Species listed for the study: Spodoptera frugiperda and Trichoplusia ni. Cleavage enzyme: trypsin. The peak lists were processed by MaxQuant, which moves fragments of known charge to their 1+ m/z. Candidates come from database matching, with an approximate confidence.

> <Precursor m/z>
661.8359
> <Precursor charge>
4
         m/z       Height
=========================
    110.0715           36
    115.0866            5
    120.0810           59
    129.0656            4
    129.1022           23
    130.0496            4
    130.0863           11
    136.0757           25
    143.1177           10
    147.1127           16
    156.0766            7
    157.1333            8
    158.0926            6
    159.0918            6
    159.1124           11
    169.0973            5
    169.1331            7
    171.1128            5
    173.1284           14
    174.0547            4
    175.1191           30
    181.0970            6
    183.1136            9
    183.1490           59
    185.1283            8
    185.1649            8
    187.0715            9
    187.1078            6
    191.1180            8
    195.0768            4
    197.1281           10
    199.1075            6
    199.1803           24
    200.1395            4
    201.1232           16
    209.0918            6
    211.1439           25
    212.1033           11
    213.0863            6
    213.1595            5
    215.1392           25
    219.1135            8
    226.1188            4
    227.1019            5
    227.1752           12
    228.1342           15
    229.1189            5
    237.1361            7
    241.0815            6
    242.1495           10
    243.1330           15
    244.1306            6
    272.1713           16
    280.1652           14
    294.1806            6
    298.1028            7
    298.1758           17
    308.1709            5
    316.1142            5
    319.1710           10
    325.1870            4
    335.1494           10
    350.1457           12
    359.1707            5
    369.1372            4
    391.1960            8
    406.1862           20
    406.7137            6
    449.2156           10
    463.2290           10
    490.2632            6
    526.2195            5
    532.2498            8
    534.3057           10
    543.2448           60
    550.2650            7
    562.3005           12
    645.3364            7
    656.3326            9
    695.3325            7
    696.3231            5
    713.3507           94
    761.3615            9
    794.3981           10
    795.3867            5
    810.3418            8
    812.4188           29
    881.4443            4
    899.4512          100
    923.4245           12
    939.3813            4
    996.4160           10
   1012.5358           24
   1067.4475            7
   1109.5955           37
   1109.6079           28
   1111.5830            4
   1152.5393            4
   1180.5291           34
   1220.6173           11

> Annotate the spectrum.
175.1191 y1 +R | 335.1494 y2 +C[Carbamidomethyl] | 406.1862 y3 +A | 543.2448 y4 +H | 656.3326 y5 +I | 713.3507 y6 +G | 812.4188 y7 +V | 406.7137 y7^2 | 899.4512 y8 +S | 1012.5358 y9 +L | 1109.5955 y10 +P | 211.1439 b2 +LP | 463.2290 b4 +DH | 562.3005 b5 +V | 923.4245 b8 +TME | 1180.5291 b11 +EGA | 158.0926 y1-NH3 | 526.2195 y4-NH3 | 696.3231 y6-NH3 | 795.3867 y7-NH3 | 881.4443 y8-H2O | 1220.6173 y11-H2O | 645.3364 b6-H2O | 183.1490 a2 | 298.1758 a3 | 534.3057 a5 | 1152.5393 a11 | 129.0656 int. GA | 143.1177 int. GI-CO | 157.1333 int. AL-CO | 159.1124 int. SV-CO | 169.0973 int. SV-H2O | 171.1128 int. GI | 173.1284 int. VT-CO | 183.1136 int. VT-H2O | 185.1283 int. AL | 187.0715 int. EG | 187.1078 int. SV | 199.1075 int. EP-CO | 199.1803 int. LL-CO | 201.1232 int. VT | 209.0918 int. EP-H2O | 213.0863 int. PD | 215.1392 int. LE-CO | 226.1188 int. SVG-H2O | 227.1019 int. EP | 227.1752 int. LL | 237.1361 int. HV | 242.1495 int. GAL | 243.1330 int. LE | 244.1306 int. SVG | 298.1028 int. EEG-H2O | 308.1709 int. GIH | 316.1142 int. EEG | 350.1457 int. PDH | 449.2156 int. PDHV | 550.2650 int. PDHVT | 110.0715 immonium H

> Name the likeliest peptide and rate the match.
LPDHVTMEEGALLEPLSVGIHAC[Carbamidomethyl]R (firm)